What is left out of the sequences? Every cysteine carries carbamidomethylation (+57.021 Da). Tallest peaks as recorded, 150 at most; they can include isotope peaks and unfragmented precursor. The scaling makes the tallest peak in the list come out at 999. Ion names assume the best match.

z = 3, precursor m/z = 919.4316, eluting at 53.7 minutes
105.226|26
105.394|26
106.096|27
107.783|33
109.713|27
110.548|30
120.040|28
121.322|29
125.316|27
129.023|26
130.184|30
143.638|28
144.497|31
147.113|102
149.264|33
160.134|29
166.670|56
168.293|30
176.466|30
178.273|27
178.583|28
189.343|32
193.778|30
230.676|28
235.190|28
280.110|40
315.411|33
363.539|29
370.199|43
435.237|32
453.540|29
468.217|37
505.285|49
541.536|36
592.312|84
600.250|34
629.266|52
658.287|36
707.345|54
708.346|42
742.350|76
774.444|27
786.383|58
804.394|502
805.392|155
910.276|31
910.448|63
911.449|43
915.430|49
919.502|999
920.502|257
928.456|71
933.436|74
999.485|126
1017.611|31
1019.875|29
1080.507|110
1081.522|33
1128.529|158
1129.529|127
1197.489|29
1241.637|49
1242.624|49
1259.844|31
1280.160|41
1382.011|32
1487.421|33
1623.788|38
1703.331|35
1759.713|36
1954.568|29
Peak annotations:
- 147.113: y1
- 505.285: y4
- 592.312: y5
- 707.345: y6
- 804.394: y7
- 933.436: y8
- 1080.507: y9
- 629.266: b5
- 742.350: b6
- 928.456: b8
- 999.485: b9
- 1128.529: b10
- 1241.637: b11
- 786.383: y7-18
- 915.430: y8-18
- 910.448: b8-18
- 658.287: int PN(deam)SQMV
- 708.346: y6 iso1
- 805.392: y7 iso1
- 911.449: b8-18 iso1
- 1129.529: b10 iso1
Putative peptide: AYHEQLSVAEITSSCFEPN(deam)SQMVK [high]
Elemental formula: C118H182N30O42S2 | Theoretical neutral mass: 2755.2469 Da | Error: +9.4 ppm | Protein: Tubulin alpha-8 chain (TUBA8, Q9NY65) | Location: 281-304 | Stretches of unproven order: A1-Q5, S7-V8, T12-C15, Q21-V23

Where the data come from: In terms of species, the sample is from Homo sapiens. Recorded for this sample: clinical group: histologically normal; time: adult; material: platelets; extract: basic reversed-phase peptide fractionation; method: basic reversed-phase fractionation, LTQ Orbitrap Velos; fraction: 06. The proteins underwent trypsin digestion. Fragmentation type: HCD.